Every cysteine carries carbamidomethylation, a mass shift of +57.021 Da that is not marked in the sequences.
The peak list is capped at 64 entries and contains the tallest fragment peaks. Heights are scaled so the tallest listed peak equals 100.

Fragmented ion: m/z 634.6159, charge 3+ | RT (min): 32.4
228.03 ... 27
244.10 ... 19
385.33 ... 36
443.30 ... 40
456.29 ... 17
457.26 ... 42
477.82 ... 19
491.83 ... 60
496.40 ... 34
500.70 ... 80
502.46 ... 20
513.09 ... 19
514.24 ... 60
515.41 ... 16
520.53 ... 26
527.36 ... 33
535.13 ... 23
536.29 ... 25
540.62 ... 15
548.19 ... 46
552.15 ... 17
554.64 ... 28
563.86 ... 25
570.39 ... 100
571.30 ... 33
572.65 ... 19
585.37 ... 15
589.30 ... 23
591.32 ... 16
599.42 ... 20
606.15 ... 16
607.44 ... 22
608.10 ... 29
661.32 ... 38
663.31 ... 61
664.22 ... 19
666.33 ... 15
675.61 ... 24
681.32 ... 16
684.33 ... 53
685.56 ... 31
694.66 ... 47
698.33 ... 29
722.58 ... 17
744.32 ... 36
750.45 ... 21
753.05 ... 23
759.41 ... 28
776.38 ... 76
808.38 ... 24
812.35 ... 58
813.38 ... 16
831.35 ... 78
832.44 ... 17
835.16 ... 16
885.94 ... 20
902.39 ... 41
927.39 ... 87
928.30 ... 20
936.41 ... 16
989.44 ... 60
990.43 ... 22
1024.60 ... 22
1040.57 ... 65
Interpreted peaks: 500.70 b(10)++, 831.35 y(7), 776.38 b(8), 663.31 b(7), 989.44 y(9), 514.24 y(4), 491.83 b(10)-H2O++, 684.33 y(12)++, 694.66 b(14)++, 457.26 b(9)++, 902.39 y(8), 744.32 y(6), 385.33 y(3), 759.41 b(15)++, 536.29 b(11)++, 563.86 y(10)++, 753.05 y(13)++, 535.13 b(6), 990.43 y(9) M+1, 750.45 b(15)-H2O++, 664.22 b(7) M+1, 832.44 y(7) M+1, 515.41 y(4) M+1
Candidate: (-17.03)-QGGGDHQIHSASDDEIPR - very strong, 99%
Mods: cyclisation to pyroglutamate on the N-terminus
Elemental formula: C77H116N26O31
Calculated mass: 1900.8300 Da
Precursor error: -2.2 ppm

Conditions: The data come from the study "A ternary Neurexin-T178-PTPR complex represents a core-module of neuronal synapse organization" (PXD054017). Organisms in this study: Mus musculus and Rattus norvegicus. Peptides were generated by digestion with trypsin. Acquired with CID fragmentation. Low-resolution MS/MS; allow 0.5 m/z on fragment masses.